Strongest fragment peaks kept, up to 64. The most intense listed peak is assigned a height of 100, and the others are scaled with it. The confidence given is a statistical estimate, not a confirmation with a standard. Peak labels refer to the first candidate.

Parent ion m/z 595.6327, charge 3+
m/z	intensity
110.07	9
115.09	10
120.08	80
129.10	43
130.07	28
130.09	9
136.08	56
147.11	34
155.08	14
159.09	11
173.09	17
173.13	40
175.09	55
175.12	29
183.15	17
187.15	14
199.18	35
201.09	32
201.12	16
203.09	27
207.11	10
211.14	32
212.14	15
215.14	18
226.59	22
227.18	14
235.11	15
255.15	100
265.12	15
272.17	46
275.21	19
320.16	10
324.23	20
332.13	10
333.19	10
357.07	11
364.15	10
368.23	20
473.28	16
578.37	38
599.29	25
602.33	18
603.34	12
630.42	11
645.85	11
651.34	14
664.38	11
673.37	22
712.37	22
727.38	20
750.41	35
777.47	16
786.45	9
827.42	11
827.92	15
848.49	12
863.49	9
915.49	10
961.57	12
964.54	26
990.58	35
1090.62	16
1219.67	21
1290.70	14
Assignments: 147.11: y1; 275.21: y2; 630.42: y5; 848.49: y6; 961.57: y7; 1090.62: y8; 1219.67: y9; 1290.70: y10; 645.85: y10²⁺; 727.38: y11²⁺; 827.42: y13²⁺; 203.09: b2; 332.13: b3; 129.10: y1-H2O; 130.09: y1-NH3; 175.09: a2; 364.15: internal-AEY; 136.08: Imm-Y; 159.09: Imm-W; 827.92: y13²⁺ iso1
Leading candidate: MAEYAEELW[Dioxidation]ELLKK, highly likely, 90%
Modifications: dioxidation on W9 | Calculated monoisotopic mass: 1783.8702 Da | Error: +3.4 ppm | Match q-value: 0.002 | Stretches of unproven order: E10-L12

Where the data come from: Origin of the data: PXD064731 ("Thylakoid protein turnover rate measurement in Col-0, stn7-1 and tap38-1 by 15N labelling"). Sample: Arabidopsis thaliana. Sample conditions: strain: Col-0; genotype: wild type; treatment: 15N metabolic labelling. The enzyme used for digestion was trypsin. Instrument: Orbitrap Exploris 240 (fragmentation by HCD).